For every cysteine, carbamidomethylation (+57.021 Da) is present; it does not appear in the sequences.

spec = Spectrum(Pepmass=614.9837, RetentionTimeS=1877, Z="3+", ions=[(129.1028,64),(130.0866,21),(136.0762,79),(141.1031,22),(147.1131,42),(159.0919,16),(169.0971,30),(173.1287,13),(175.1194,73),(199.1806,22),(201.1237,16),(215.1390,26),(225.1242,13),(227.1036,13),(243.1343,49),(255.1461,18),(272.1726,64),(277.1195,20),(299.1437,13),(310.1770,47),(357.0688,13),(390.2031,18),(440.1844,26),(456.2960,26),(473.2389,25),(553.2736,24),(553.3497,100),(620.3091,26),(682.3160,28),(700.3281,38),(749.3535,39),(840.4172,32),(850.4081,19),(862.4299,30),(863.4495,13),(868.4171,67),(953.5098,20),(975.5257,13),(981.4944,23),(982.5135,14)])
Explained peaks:
m/z 129.1028: y1-H2O
m/z 130.0866: y1-NH3
m/z 136.0762: Y immonium
m/z 141.1031: int(PA-CO)
m/z 147.1131: y1
m/z 169.0971: int(PA)
m/z 215.1390: int(IE-CO)
m/z 225.1242: int(IE-H2O)
m/z 227.1036: int(EP)
m/z 243.1343: int(IE)
m/z 277.1195: int(EF)
m/z 310.1770: y2
m/z 390.2031: int(IEF)
m/z 440.1844: int(EFY)
m/z 473.2389: y3
m/z 553.2736: b5-H2O
m/z 620.3091: y4
m/z 682.3160: b6-H2O
m/z 700.3281: b6
m/z 749.3535: y5
m/z 840.4172: a8
m/z 850.4081: b8-H2O
m/z 862.4299: y6
m/z 868.4171: b8
m/z 953.5098: a9
m/z 975.5257: y7
m/z 981.4944: b9
Candidates:
- EGDRIEPAIIEFYYK	near certain
Modifications: none; Mass error: +5.0 ppm; Explained intensity: 68%; Bond coverage: 8 of 14; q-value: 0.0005; Order not fixed by the main ion series: E1-E6, P7-A8

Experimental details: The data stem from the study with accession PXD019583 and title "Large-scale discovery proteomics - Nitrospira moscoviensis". The sample analysed here came from Nitrospira moscoviensis. Sample details: strain: M-1; genome: NZ_CP011801.1; material: cells; medium: NOB mineral salts medium with nitrite; setting: membrane bioreactor, steady state; extract: membrane protein fraction (DDM solubilised). Digestion enzyme: trypsin. Measured on Q Exactive.